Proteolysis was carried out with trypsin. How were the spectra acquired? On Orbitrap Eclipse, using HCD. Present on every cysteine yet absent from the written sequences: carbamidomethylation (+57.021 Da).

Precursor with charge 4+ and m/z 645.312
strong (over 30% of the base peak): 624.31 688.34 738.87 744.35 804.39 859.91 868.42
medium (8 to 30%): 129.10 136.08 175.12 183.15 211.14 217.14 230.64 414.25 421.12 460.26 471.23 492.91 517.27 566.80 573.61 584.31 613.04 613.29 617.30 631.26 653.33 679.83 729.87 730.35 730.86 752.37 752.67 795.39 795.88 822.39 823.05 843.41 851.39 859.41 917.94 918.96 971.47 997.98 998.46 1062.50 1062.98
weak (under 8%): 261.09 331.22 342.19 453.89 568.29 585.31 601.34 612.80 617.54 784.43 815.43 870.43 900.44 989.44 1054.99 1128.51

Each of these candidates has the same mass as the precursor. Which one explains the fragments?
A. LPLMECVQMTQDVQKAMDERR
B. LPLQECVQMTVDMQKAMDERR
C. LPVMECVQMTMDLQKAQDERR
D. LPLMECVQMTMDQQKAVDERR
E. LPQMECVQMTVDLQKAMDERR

Which one? A, LPLMECVQMTQDVQKAMDERR. Matches (b and y ions) = 21 for A, 8 for B, 6 for C, 18 for D and 8 for E.

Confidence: secure
Explained peaks: 175.12 (y1) | 331.22 (y2) | 460.26 (y3) | 230.64 (y3^2+) | 517.27 (y8^2+) | 566.80 (y9^2+) | 624.31 (y10^2+) | 688.34 (y11^2+) | 738.87 (y12^2+) | 492.91 (y12^3+) | 804.39 (y13^2+) | 868.42 (y14^2+) | 917.94 (y15^2+) | 997.98 (y16^2+) | 1062.50 (y17^2+) | 822.39 (y20^3+) | 211.14 (b2) | 584.31 (b5) | 744.35 (b6) | 843.41 (b7) | 971.47 (b8) | 679.83 (y11-NH3^2+) | 729.87 (y12-H2O^2+) | 730.35 (y12-NH3^2+) | 795.39 (y13-H2O^2+) | 795.88 (y13-NH3^2+) | 859.41 (y14-H2O^2+) | 859.91 (y14-NH3^2+) | 183.15 (a2) | 261.09 (int. ME) | 342.19 (int. PLM) | 421.12 (int. MEC) | 471.23 (int. PLME) | 631.26 (int. PLMEC)